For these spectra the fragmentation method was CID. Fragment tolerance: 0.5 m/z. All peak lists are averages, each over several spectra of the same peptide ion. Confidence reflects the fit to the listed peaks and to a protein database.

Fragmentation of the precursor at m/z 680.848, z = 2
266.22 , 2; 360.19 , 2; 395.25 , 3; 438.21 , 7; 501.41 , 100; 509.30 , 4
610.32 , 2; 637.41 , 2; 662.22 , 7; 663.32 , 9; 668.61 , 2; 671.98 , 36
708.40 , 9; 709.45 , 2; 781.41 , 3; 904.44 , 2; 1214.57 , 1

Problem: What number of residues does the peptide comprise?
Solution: Residues: 12.

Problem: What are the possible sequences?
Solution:
#1 E[Glu->pyro-Glu]FTPPVQAAYQK (0.99)

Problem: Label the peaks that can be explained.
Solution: 360.19 b3 | 438.21 y3 | 501.41 y9++ | 509.30 y4 | 671.98 precursor-H2O++ | 708.40 y6 | 709.45 y6 13C | 781.41 b7 | 904.44 y8 | 1214.57 b11

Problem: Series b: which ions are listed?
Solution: b3, b7 and b11.

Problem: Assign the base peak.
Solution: Peak at m/z 501.41, assigned y9++: the last 9 residues (PPVQAAYQK), charge 2+.

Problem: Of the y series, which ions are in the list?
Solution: y3, y4, y6, y8 and y9.